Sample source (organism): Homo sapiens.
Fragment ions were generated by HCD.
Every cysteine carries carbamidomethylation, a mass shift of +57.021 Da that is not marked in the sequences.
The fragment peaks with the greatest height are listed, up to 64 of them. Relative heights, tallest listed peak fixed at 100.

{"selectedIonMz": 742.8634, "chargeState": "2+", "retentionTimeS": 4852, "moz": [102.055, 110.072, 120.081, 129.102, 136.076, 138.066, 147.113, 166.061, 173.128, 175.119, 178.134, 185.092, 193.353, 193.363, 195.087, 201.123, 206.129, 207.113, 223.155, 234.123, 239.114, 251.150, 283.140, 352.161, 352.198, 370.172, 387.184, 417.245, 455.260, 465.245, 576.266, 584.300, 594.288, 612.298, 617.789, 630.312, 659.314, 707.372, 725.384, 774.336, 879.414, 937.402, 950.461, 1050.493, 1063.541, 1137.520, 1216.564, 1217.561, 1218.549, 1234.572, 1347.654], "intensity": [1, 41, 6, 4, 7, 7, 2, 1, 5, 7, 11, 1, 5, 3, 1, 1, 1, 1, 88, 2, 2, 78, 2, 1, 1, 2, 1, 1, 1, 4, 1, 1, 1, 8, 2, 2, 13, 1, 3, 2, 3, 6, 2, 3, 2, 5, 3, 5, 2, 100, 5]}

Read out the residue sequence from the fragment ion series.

Converting the precursor at m/z 742.8634 (2+) to neutral mass gives 1483.712 Da.

Start at 19.018 (water plus a proton) and follow the y series from the C-terminus:
y1 175.119: +156.101 = R
y(n) 659.314: +484.195 = a gap that this step does not resolve
y(n) 774.336: +115.022 = D
y(n) 937.402: +163.066 = Y
y(n) 1050.493: +113.091 = L/I
y(n) 1137.520: +87.027 = S
y(n) 1234.572: +97.052 = P
y(n) 1347.654: +113.082 = L/I
MH+ exceeds the last y ion by 137.07, corresponding to H

Putting the steps together: HLPSLYD(484.195 Da)R. This is not a full sequence. Any L could be I.

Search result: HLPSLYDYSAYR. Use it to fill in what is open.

YSAY weighs 484.196, for the gap of 484.195.
The whole peptide comes to 1483.710 Da, against 1483.712 measured.

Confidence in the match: firm
Assigned peaks:
110.072,H immonium
136.076,Y immonium
173.128,internal SL-CO
175.119,y1
185.092,internal PS
201.123,internal SL
223.155,a2
251.150,b2
576.266,internal PSLYD
617.789,y10++
659.314,y5
774.336,y6
937.402,y7
1050.493,y8
1137.520,y9
1216.564,y10-H2O
1234.572,y10
1347.654,y11